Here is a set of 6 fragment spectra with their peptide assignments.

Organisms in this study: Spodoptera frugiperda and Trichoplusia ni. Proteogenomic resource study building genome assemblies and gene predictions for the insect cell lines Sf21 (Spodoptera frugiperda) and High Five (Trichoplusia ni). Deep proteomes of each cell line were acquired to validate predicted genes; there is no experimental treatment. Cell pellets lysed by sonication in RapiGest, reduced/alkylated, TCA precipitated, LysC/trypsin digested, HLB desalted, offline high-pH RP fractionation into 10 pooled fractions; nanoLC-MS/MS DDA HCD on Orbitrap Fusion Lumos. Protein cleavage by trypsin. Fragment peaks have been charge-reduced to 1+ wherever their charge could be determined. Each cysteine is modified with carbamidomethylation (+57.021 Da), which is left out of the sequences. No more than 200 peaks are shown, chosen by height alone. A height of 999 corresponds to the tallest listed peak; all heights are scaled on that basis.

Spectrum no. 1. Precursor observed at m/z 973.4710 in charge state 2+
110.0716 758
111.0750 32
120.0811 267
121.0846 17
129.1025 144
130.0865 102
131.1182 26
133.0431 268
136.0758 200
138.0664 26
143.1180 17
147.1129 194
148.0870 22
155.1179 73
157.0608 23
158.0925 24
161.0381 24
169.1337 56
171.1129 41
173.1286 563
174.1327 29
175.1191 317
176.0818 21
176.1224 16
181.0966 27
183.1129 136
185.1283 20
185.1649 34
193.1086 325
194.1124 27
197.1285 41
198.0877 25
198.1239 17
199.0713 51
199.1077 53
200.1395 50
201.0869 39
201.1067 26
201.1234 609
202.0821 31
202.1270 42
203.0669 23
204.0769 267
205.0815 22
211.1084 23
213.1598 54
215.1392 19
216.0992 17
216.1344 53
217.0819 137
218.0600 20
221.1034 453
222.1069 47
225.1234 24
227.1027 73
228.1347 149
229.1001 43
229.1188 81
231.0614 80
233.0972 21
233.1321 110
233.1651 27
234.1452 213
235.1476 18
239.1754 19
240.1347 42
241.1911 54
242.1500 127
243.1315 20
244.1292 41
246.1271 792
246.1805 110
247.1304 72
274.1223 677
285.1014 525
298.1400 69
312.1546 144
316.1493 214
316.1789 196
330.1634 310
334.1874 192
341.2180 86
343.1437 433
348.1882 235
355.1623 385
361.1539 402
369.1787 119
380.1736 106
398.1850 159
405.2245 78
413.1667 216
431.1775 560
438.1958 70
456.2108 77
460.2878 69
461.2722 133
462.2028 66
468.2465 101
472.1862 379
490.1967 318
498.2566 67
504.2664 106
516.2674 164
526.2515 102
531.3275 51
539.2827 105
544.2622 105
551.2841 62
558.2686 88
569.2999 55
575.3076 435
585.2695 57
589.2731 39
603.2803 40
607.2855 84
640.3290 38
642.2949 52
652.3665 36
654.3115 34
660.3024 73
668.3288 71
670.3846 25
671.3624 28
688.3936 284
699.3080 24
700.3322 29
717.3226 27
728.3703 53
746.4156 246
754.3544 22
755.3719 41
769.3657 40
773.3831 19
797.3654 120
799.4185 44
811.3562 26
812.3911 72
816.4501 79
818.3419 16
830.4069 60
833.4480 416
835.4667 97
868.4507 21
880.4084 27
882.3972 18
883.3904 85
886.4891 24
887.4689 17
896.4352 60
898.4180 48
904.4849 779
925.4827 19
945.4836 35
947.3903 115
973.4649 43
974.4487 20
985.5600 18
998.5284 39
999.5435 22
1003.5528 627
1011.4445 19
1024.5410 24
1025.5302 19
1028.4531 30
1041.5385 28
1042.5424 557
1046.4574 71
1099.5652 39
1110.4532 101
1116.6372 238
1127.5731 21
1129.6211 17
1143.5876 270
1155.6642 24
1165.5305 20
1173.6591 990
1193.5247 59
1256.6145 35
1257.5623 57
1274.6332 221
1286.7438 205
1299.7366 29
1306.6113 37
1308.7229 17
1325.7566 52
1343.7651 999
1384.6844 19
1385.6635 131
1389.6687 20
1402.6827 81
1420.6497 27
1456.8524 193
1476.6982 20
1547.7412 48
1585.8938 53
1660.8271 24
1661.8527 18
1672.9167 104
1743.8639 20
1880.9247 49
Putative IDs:
1. SLDDIQMTPEQIAEEVK [0.99]
Modified residues: none
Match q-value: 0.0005
Fragment ions: y1-H2O (129.1025), y1-NH3 (130.0865), y1 (147.1129), a2 (173.1286), a2 M+1 (174.1327), b2-H2O (183.1129), b2 (201.1234), b2 M+1 (202.1270), y2 (246.1805), b3-H2O (298.1400), b3 (316.1493), internal QMT-H2O (343.1437), internal PEQ (355.1623), internal QMT (361.1539), b4-H2O (413.1667), b4 (431.1775), internal TPEQ (456.2108), internal PEQI (468.2465), y4 (504.2664), a5 (516.2674), b5-H2O (526.2515), internal PEQIA (539.2827), b5 (544.2622), y5 (575.3076), b6-H2O (654.3115), internal PEQIAE (668.3288), y6-H2O (670.3846), y6-NH3 (671.3624), y6 (688.3936), y7-NH3 (799.4185), y7 (816.4501), y8 (945.4836), y9-H2O (1024.5410), y9 (1042.5424), y10 (1143.5876), y11-H2O (1256.6145), y11 (1274.6332), y12-H2O (1384.6844), y12-NH3 (1385.6635), y12 (1402.6827)

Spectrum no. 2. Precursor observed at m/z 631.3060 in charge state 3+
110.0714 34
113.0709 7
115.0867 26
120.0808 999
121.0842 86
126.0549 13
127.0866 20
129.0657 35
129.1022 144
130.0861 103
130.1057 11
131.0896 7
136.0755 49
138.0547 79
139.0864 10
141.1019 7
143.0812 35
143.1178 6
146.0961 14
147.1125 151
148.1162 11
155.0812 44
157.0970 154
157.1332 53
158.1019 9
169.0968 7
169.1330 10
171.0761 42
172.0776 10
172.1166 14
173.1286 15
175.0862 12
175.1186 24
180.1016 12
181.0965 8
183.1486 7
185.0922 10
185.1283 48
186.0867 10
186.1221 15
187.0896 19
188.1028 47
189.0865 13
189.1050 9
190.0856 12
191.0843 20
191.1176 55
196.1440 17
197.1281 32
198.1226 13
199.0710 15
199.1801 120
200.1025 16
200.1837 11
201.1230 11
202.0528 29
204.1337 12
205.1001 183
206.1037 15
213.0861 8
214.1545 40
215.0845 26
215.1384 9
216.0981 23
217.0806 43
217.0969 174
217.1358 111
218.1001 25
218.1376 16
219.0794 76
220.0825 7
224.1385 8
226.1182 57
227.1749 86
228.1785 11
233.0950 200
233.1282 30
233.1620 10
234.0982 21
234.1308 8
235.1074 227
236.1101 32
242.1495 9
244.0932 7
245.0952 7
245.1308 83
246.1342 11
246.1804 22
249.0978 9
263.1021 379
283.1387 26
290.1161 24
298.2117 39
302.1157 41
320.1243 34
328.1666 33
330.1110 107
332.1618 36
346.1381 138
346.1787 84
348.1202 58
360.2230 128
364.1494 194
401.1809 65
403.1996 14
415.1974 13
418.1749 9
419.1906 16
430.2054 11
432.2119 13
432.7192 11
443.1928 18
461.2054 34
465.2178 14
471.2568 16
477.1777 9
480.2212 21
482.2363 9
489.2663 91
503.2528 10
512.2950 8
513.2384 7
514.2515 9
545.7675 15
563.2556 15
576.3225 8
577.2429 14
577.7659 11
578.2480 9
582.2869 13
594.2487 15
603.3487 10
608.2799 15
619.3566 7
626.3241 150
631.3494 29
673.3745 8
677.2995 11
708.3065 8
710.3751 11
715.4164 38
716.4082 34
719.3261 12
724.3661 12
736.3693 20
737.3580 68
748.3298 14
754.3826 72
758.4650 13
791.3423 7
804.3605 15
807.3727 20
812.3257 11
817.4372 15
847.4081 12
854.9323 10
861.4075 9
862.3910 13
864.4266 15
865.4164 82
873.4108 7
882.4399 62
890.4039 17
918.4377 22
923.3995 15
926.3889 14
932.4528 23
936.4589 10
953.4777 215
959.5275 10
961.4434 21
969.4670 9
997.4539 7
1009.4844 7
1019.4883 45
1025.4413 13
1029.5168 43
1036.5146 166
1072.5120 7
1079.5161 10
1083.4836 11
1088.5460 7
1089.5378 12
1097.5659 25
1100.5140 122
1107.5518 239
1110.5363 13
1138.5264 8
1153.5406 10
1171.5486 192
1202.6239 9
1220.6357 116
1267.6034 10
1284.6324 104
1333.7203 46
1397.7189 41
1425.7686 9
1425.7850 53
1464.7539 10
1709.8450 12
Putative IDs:
1. FDTMLLAM[Oxidation]AQQHEGGVK [0.99]
Modified residues: oxidation on M8
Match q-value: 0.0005
Fragment ions: immonium H (110.0714), immonium F (120.0808), immonium F M+1 (121.0842), y1-H2O (129.1022), y1-NH3 (130.0861), y1-H2O M+1 (130.1057), y1-NH3 M+1 (131.0896), y1 (147.1125), y1 M+1 (148.1162), internal GV (157.0970), internal LA-CO (157.1332), internal GV M+1 (158.1019), internal LA (185.1283), internal DT-CO (189.0865), internal AM[Oxidation]-CO (191.0843), internal DT-H2O (199.0710), internal LL-CO (199.1801), internal AQ (200.1025), internal LL-CO M+1 (200.1837), internal TM-CO (205.1001), internal TM-CO M+1 (206.1037), internal TM-H2O (215.0845), internal DT (217.0806), internal ML-CO (217.1358), internal ML-CO M+1 (218.1376), internal AM[Oxidation] (219.0794), internal AM[Oxidation] M+1 (220.0825), internal LL (227.1749), internal LL M+1 (228.1785), internal TM (233.0950), internal TM M+1 (234.0982), a2 (235.1074), a2 M+1 (236.1101), internal EGG (244.0932), internal ML (245.1308), internal ML M+1 (246.1342), y2 (246.1804), b2 (263.1021), internal AM[Oxidation]A (290.1161), internal LLA (298.2117), internal TML-H2O (328.1666), internal DTM-H2O (330.1110), internal LAM[Oxidation] (332.1618), b3-H2O (346.1381), internal TML (346.1787), internal DTM (348.1202), y4 (360.2230), b3 (364.1494), internal LAM[Oxidation]A (403.1996), internal AM[Oxidation]AQ (418.1749), y8-H2O²⁺ (432.7192), internal DTML (461.2054), internal AQQH (465.2178), y5-H2O (471.2568), b4-H2O (477.1777), y5 (489.2663), y11-NH3²⁺ (577.7659), y6 (626.3241), y7-H2O (736.3693), y7-NH3 (737.3580), y7 (754.3826), y8-H2O (864.4266), y8-NH3 (865.4164), y8 (882.4399), y9-NH3 (936.4589), y9 (953.4777), y10-CH4SO (1036.5146), y10-NH3 (1083.4836), y10 (1100.5140), y11-CH4SO (1107.5518), a10 (1110.5363), b10 (1138.5264), y11-H2O (1153.5406), y11 (1171.5486), y12-CH4SO (1220.6357), y12-NH3 (1267.6034), y12 (1284.6324), y13-CH4SO (1333.7203), y13 (1397.7189), y14-CH4SO (1464.7539)

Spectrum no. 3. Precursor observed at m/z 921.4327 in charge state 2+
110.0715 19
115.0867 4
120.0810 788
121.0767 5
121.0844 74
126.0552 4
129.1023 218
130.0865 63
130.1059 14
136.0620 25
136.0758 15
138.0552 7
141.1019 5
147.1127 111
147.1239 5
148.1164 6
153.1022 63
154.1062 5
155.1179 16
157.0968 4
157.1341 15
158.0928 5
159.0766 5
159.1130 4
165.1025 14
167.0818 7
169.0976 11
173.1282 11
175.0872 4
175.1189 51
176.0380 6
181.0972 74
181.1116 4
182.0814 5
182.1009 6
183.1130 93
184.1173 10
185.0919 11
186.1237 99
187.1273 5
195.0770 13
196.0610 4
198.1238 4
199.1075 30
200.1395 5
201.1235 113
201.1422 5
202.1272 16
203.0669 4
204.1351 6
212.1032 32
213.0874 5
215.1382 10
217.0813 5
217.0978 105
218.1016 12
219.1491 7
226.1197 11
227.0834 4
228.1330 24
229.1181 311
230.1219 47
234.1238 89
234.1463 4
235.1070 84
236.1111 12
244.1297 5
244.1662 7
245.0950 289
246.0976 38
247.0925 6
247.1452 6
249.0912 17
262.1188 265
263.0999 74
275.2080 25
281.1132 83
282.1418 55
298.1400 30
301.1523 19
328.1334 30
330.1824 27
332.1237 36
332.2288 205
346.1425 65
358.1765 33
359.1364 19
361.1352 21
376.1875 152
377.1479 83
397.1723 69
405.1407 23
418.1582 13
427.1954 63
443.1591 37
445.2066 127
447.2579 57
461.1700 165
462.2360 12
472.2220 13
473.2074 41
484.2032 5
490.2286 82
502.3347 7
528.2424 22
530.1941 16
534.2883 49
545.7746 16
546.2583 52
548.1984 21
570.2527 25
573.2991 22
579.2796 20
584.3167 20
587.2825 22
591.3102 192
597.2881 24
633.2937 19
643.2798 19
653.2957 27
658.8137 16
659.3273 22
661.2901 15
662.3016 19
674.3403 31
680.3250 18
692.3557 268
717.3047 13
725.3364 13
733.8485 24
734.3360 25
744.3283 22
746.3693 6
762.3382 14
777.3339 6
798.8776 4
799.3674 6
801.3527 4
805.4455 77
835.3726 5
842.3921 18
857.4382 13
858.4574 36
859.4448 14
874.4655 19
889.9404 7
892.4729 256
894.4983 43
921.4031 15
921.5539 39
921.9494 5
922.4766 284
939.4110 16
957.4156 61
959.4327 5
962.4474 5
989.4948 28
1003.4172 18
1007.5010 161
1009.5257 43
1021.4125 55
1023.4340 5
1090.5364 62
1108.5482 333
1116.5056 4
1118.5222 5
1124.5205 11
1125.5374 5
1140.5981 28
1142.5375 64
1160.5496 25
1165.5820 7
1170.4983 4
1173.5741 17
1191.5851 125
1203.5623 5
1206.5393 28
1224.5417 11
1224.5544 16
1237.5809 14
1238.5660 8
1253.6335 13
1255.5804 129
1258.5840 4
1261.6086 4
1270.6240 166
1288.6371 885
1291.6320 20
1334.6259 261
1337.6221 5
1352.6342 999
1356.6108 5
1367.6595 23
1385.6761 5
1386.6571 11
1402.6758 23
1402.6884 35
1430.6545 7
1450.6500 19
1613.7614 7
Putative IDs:
1. LDFNPM[Oxidation]TDSLTGSDGKK [0.99]
Modified residues: oxidation on M6
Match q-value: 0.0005
Fragment ions: immonium F (120.0810), immonium F M+1 (121.0844), y1-H2O (129.1023), y1-NH3 (130.0865), y1-H2O M+1 (130.1059), y1 (147.1127), y1 M+1 (148.1164), internal TG (159.0766), internal GK (186.1237), internal GK M+1 (187.1273), a2 (201.1235), a2 M+1 (202.1272), internal DS (203.0669), internal NP (212.1032), internal LT (215.1382), internal TD (217.0813), b2 (229.1181), b2 M+1 (230.1219), internal FN-CO (234.1238), internal PM[Oxidation] (245.0950), internal PM[Oxidation] M+1 (246.0976), internal M[Oxidation]T (249.0912), internal FN (262.1188), y2 (275.2080), internal DGK (301.1523), internal PM[Oxidation]T-H2O (328.1334), y3 (332.2288), internal PM[Oxidation]T (346.1425), b3-H2O (358.1765), internal NPM[Oxidation] (359.1364), internal TGSD (361.1352), b3 (376.1875), internal DFN (377.1479), y4 (447.2579), internal PM[Oxidation]TD (461.1700), a4 (462.2360), b4-H2O (472.2220), b4-NH3 (473.2074), b4 (490.2286), y5 (534.2883), y11-H2O²⁺ (545.7746), internal PM[Oxidation]TDS (548.1984), b5-NH3 (570.2527), y6-H2O (573.2991), b5 (587.2825), y6 (591.3102), internal PM[Oxidation]TDSL (661.2901), y7-H2O (674.3403), y7 (692.3557), y14-NH3²⁺ (725.3364), y14²⁺ (733.8485), y8 (805.4455), b7 (835.3726), y9-H2O (874.4655), y9 (892.4729), y10-H2O (989.4948), y10 (1007.5010), y11-H2O (1090.5364), y11 (1108.5482), y12-CH4SO (1191.5851), y12-H2O (1237.5809), y12-NH3 (1238.5660), y12 (1255.5804), y13-CH4SO (1288.6371), y13-H2O (1334.6259), y13 (1352.6342), y14-CH4SO (1402.6758), y15 (1613.7614)

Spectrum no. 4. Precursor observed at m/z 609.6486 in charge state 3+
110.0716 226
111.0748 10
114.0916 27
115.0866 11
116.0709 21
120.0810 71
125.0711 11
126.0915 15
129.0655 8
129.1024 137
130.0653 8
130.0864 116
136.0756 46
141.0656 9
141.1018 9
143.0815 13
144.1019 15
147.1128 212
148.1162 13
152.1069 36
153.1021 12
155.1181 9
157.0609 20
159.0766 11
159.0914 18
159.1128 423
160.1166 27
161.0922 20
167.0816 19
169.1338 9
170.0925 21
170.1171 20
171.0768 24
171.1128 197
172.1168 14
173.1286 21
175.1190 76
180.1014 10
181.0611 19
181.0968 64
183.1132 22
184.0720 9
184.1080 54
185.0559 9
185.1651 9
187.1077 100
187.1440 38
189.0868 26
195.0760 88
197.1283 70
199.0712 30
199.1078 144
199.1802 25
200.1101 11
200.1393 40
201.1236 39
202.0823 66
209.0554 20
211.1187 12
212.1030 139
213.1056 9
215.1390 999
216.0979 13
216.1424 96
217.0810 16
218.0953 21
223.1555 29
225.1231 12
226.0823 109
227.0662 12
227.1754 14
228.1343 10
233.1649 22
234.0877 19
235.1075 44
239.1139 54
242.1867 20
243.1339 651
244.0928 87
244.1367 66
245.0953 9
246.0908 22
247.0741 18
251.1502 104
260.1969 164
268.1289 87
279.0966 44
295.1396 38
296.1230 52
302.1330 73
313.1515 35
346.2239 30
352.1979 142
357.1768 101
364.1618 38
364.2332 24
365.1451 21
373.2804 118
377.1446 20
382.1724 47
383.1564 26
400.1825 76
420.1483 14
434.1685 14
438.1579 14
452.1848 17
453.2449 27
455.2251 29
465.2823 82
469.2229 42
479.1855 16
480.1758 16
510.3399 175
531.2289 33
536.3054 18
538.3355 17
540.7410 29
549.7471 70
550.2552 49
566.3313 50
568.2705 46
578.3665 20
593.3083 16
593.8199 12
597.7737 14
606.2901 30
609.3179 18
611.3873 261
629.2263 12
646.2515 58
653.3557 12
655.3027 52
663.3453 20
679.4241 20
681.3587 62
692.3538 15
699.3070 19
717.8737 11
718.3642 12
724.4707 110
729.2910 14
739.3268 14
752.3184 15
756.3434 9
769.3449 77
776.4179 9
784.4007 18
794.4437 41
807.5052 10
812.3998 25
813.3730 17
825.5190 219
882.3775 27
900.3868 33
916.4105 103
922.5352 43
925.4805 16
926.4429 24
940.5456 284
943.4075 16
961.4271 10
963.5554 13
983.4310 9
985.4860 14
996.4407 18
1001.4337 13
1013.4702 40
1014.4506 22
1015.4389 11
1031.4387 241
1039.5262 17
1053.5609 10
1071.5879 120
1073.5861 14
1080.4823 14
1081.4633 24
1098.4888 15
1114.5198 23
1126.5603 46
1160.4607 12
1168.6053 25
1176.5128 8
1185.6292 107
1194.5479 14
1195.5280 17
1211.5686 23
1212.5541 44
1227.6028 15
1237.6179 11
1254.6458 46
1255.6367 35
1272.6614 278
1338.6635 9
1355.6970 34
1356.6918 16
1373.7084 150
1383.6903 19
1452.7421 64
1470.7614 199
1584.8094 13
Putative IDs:
1. LENPTSNMDTLTHLLK [0.99]
Modified residues: none
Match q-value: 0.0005
Fragment ions: immonium H (110.0716), immonium H M+1 (111.0748), y1-H2O (129.1024), y1-NH3 (130.0864), y1 (147.1128), y1 M+1 (148.1162), internal TS-CO (161.0922), internal TS-H2O (171.0768), internal PT-CO (171.1128), internal PT-CO M+1 (172.1168), internal PT-H2O (181.0968), internal SN-H2O (184.0720), internal NP-CO (184.1080), y3²⁺ (187.1440), internal TS (189.0868), internal DT-H2O (199.0712), internal PT (199.1078), internal LL-CO (199.1802), internal PT M+1 (200.1101), internal SN (202.0823), internal TH-CO (211.1187), internal NP (212.1030), internal NP M+1 (213.1056), a2 (215.1390), internal EN-CO (216.0979), a2 M+1 (216.1424), internal DT (217.0810), internal NM-CO (218.0953), internal HL-CO (223.1555), b2-H2O (225.1231), internal EN-H2O (226.0823), internal LL (227.1754), internal TH (239.1139), y2-H2O (242.1867), b2 (243.1339), internal EN (244.0928), b2 M+1 (244.1367), internal EN M+1 (245.0953), internal NM (246.0908), internal MD (247.0741), internal HL (251.1502), y2 (260.1969), internal NPT-H2O (295.1396), internal NPT (313.1515), internal LTH (352.1979), b3 (357.1768), internal HLL (364.2332), y3 (373.2804), internal NPTS (400.1825), internal TSNM (434.1685), internal TLTH (453.2449), internal LTHL (465.2823), y4 (510.3399), y5 (611.3873), internal PTSNMD (646.2515), y6 (724.4707), b7-NH3 (739.3268), y7-H2O (807.5052), y7 (825.5190), y8-H2O (922.5352), y8 (940.5456), y9 (1071.5879), y10-NH3 (1168.6053), y10 (1185.6292), y11-H2O (1254.6458), y11 (1272.6614), y12-H2O (1355.6970), y12-H2O M+1 (1356.6918), y12 (1373.7084), y13-H2O (1452.7421), y13 (1470.7614), y14 (1584.8094)

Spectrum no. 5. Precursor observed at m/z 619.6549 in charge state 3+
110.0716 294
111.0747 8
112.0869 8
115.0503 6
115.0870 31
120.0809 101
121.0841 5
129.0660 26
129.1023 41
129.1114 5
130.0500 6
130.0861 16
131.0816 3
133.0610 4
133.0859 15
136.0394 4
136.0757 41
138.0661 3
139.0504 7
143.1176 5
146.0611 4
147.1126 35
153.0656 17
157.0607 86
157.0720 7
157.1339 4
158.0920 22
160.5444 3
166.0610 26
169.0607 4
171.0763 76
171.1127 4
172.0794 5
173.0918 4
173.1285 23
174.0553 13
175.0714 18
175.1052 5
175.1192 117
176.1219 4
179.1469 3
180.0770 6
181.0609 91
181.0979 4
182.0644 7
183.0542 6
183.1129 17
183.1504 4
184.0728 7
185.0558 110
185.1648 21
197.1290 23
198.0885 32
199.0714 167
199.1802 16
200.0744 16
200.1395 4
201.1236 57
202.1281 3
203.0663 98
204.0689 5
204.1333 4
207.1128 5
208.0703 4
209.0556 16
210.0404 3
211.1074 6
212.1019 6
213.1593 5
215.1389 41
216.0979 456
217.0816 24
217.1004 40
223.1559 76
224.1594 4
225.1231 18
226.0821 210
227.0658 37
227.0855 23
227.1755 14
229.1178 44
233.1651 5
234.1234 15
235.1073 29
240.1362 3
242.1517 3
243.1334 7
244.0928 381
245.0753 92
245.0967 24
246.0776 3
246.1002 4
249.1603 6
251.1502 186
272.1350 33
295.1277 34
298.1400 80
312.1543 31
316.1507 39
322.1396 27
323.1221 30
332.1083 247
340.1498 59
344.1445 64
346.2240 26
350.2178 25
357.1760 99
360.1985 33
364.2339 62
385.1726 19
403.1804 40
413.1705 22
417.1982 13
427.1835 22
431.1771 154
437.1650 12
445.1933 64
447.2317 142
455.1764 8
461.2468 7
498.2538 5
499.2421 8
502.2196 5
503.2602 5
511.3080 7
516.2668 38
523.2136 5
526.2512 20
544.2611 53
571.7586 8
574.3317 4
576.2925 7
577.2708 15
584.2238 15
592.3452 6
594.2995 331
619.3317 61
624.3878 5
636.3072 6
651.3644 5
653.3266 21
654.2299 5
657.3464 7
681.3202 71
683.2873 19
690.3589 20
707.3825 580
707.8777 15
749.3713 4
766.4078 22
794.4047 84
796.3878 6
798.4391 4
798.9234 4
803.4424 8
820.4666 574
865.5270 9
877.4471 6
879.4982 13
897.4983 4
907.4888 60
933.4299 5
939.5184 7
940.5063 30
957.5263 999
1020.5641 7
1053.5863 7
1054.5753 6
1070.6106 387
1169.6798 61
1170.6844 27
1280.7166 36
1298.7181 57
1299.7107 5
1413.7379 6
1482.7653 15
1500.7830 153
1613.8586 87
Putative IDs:
1. NELSDEVIHLLFSANR [0.99]
Modified residues: none
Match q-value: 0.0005
Fragment ions: immonium H (110.0716), immonium H M+1 (111.0747), immonium R-NH3 (112.0869), immonium F (120.0809), immonium F M+1 (121.0841), y1-NH3 (158.0920), internal LS-CO (173.1285), internal SD-CO (175.0714), y1 (175.1192), y1 M+1 (176.1219), internal LS-H2O (183.1129), internal SD-H2O (185.0558), internal VI-CO (185.1648), internal LL-CO (199.1802), internal LS (201.1236), internal LS M+1 (202.1281), internal SD (203.0663), internal SD M+1 (204.0689), internal FS-CO (207.1128), internal EV-H2O (211.1074), internal VI (213.1593), internal EL-CO (215.1389), a2 (216.0979), internal DE-CO (217.0816), a2 M+1 (217.1004), internal IH-CO (223.1559), internal IH-CO M+1 (224.1594), internal EL-H2O (225.1231), b2-H2O (226.0821), b2-NH3 (227.0658), b2-H2O M+1 (227.0855), internal LL (227.1755), internal EV (229.1178), internal FS (235.1073), internal EL (243.1334), b2 (244.0928), internal DE (245.0753), b2 M+1 (245.0967), internal DE M+1 (246.0776), b2 M+2 (246.1002), internal IH (251.1502), y2-NH3 (272.1350), internal LSD-H2O (298.1400), internal LSD (316.1507), internal SDE (332.1083), b3-NH3 (340.1498), internal DEV (344.1445), internal VIH (350.2178), b3 (357.1760), y3 (360.1985), internal IHL (364.2339), b4-NH3 (427.1835), internal SDEV (431.1771), internal ELSD (445.1933), y4 (447.2317), y5-H2O (576.2925), y5-NH3 (577.2708), y5 (594.2995), y6-NH3 (690.3589), y6 (707.3825), y14-NH3²⁺ (798.9234), y7-NH3 (803.4424), y7 (820.4666), y8-H2O (939.5184), y8-NH3 (940.5063), y8 (957.5263), y9-NH3 (1053.5863), y9 (1070.6106), y10 (1169.6798), y10 M+1 (1170.6844), y11-H2O (1280.7166), y11 (1298.7181), y11 M+1 (1299.7107), y12 (1413.7379), y13-H2O (1482.7653), y13 (1500.7830), y14 (1613.8586)

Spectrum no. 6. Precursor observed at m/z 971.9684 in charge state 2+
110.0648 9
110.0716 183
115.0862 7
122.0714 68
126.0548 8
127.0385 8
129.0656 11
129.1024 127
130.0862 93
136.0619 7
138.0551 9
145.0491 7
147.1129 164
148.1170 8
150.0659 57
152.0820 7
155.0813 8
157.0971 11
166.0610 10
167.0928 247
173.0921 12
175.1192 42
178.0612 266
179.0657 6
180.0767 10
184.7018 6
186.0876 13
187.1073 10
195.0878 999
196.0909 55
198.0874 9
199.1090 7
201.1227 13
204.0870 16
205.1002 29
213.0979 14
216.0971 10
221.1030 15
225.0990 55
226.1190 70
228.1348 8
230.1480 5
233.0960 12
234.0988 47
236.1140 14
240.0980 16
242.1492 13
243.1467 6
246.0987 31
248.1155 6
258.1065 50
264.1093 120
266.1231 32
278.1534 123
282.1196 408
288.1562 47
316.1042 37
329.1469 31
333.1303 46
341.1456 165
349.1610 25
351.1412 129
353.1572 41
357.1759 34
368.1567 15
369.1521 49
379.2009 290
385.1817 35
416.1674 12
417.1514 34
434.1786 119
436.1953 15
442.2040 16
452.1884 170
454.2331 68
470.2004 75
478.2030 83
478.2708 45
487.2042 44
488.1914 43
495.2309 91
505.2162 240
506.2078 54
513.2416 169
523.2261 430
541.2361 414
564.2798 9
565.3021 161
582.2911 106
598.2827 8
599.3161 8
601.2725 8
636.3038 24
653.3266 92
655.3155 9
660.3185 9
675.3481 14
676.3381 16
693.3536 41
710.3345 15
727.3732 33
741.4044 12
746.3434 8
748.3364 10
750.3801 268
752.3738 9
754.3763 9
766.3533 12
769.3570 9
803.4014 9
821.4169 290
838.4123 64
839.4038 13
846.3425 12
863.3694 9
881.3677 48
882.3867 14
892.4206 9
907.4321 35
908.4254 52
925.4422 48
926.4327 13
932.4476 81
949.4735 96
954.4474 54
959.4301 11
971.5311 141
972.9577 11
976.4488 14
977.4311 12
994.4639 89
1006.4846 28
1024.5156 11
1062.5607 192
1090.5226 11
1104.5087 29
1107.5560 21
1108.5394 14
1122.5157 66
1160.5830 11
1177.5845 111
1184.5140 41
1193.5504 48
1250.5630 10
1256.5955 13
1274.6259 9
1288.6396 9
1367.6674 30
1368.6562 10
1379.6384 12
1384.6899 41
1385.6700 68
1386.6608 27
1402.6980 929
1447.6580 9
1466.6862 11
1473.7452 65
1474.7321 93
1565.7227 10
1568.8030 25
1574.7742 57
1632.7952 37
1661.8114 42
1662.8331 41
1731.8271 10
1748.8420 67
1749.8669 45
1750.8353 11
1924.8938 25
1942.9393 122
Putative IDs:
1. GHSSTAPQDLQAGQSVTMK [0.99]
Modified residues: none
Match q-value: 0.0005
Fragment ions: immonium H (110.0716), internal AG (129.0656), y1-H2O (129.1024), y1-NH3 (130.0862), y1 (147.1129), y1 M+1 (148.1170), internal TA-H2O (155.0813), a2 (167.0928), internal TA (173.0921), internal GQ (186.0876), internal SV (187.1073), b2 (195.0878), b2 M+1 (196.0909), internal QS-H2O (198.0874), internal VT (201.1227), internal TM-CO (205.1002), internal QS (216.0971), internal HS (225.0990), internal PQ (226.1190), internal TM (233.0960), internal LQ (242.1492), b3-H2O (264.1093), y2 (278.1534), b3 (282.1196), internal SVT (288.1562), internal PQD (341.1456), b4-H2O (351.1412), internal QDL (357.1759), b4 (369.1521), y3 (379.2009), internal QAGQ (385.1817), a5 (442.2040), b5-H2O (452.1884), b5 (470.2004), y4 (478.2708), a6 (513.2416), b6-H2O (523.2261), b6 (541.2361), y5 (565.3021), internal PQDLQ (582.2911), y12²⁺ (653.3266), y6-H2O (675.3481), y6-NH3 (676.3381), y6 (693.3536), b8-H2O (748.3364), y7 (750.3801), b8 (766.3533), y8-H2O (803.4014), y8 (821.4169), b9-H2O (863.3694), b9 (881.3677), y9-NH3 (932.4476), y9 (949.4735), b10-H2O (976.4488), b10-NH3 (977.4311), b10 (994.4639), y10 (1062.5607), b11-H2O (1104.5087), b11 (1122.5157), y11 (1177.5845), b12 (1193.5504), b13 (1250.5630), y13-H2O (1384.6899), y13-NH3 (1385.6700), y13 (1402.6980), b15-H2O (1447.6580), y14 (1473.7452), y15 (1574.7742), y16 (1661.8114), y17-NH3 (1731.8271), y17 (1748.8420), prec (1942.9393)